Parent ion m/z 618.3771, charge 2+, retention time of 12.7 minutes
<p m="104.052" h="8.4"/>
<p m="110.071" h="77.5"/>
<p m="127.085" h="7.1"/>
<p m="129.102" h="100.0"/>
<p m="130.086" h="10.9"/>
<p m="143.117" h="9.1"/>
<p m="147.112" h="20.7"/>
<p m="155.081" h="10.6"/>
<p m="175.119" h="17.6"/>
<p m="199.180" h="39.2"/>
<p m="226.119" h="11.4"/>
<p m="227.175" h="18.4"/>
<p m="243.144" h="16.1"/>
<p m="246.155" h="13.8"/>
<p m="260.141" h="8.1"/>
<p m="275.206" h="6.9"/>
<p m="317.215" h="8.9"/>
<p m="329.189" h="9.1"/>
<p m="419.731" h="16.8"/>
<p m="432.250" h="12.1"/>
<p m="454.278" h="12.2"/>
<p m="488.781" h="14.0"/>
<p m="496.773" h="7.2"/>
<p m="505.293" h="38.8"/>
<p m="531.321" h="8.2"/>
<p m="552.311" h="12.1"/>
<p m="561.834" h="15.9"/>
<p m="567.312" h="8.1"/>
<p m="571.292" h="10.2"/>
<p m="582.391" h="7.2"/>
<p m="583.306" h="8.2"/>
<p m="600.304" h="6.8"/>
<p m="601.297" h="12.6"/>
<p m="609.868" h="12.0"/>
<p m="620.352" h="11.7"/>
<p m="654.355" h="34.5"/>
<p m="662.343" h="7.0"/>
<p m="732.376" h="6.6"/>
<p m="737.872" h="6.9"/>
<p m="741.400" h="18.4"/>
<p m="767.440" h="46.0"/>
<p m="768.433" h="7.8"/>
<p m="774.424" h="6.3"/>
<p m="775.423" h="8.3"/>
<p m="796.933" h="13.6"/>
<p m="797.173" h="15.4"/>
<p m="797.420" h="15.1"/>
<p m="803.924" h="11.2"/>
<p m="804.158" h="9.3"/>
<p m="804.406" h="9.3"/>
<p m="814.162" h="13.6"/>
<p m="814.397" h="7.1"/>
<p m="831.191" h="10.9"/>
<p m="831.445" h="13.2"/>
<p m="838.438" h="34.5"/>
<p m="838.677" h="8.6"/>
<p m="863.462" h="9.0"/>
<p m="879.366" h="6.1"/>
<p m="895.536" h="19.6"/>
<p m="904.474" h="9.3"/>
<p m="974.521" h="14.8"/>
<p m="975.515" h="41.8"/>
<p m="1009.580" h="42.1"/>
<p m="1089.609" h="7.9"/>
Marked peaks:
mz,ion
147.112,y1 +K
317.215,y3 +GI
454.278,y4 +H
654.355,y6 +AE
767.440,y7 +L
895.536,y8 +K
1009.580,y9 +N
505.293,y9^2
561.834,y10^2 +I
227.175,b2 +LI
582.391,b5 +NKL
488.781,b9^2
129.102,y1-H2O
130.086,y1-NH3
199.180,a2
609.868,parent-NH3^2
243.144,internal-NK
110.071,imm. H
Top hit: LINKLAEHGIK
Confidence: very high, 99%
Lower-ranked matches: none
Modified residues: none | Calculated monoisotopic mass: 1234.7398 Da | Share of listed intensity explained: 50% | Cleavages seen: 9 of 10 | Protein: TDP-4-keto-6-deoxy-D-glucose transaminase (Amuc_0501, B2UNW9) | Location: 306-316 | Protein's organism: Akkermansia muciniphila | Neutral mass: 1234.740 Da

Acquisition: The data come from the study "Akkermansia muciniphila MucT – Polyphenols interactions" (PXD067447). This sample is of Akkermansia muciniphila ATCC BAA-835 origin. Conditions of this sample: strain: MucT (ATCC BAA-835); material: cells; medium: basal medium; treatment: vehicle control; time: 21 h. Protease used: trypsin. Instrument: Orbitrap Exploris 480 (fragmentation by HCD).